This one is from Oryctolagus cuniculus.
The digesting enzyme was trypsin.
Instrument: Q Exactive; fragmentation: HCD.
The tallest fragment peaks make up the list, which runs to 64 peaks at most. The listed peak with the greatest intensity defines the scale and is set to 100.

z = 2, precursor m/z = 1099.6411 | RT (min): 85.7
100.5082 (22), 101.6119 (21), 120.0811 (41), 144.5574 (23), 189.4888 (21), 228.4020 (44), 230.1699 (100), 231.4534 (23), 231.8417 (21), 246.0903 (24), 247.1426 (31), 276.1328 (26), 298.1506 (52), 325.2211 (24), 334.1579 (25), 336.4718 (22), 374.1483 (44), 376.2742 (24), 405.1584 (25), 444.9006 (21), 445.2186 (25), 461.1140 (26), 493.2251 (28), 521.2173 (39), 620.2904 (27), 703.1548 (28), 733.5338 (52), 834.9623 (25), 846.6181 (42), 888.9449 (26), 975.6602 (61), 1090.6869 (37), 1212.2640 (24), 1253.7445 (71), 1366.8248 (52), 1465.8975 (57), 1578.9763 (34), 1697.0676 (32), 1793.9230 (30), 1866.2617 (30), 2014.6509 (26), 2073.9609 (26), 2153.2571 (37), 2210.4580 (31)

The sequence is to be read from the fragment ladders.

With a charge of 2+, the precursor at m/z 1099.6411 amounts to 2197.268 Da as a neutral molecule.

y ladder, starting at 19.018 for water plus a proton, read from the C-terminus:
y1 376.2742: +357.2564 = K(+229.16)
y2 733.5338: +357.2596 = K(+229.16)
y3 846.6181: +113.0843 = L/I
y4 975.6602: +129.0421 = E
y5 1090.6869: +115.0267 = D
y6 1253.7445: +163.0576 = Y
y7 1366.8248: +113.0803 = L/I
y8 1465.8975: +99.0727 = V
y9 1578.9763: +113.0788 = L/I
Gap from the last y ion to MH+: 619.30 = a gap (residues unknown)

b ions, from the N-terminus, starting at a proton (1.007):
b? 246.0903: +245.0830 = a mass that would fit M + N
b? 374.1483: +128.0580 = a mass that would fit Q, or A + G
b? 521.2173: +147.0690 = F
b? 620.2904: +99.0731 = V

Together the steps give {245.0830}{128.0580}FVLVLYDELK(+229.16)K(+229.16), with each open stretch written as its mass. Any L could be I.

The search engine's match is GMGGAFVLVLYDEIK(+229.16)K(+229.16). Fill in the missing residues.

GMG weighs 245.083, for the gap of 245.0830.
GA weighs 128.059, for the gap of 128.0580.
Calculated mass 2197.259 Da; observed 2197.268 Da.

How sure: 99%
Labelled peaks: immonium F = 120.08; whole tag = 230.17; b3 = 246.09; FV internal = 247.14; GAF internal = 276.13; b5 = 374.15; y1 = 376.27; a6 = 493.23; b6 = 521.22; b7 = 620.29; y2 = 733.53; y3 = 846.62; y4 = 975.66; y5 = 1090.69; y6 = 1253.74; y7 = 1366.82; y8 = 1465.90; y9 = 1578.98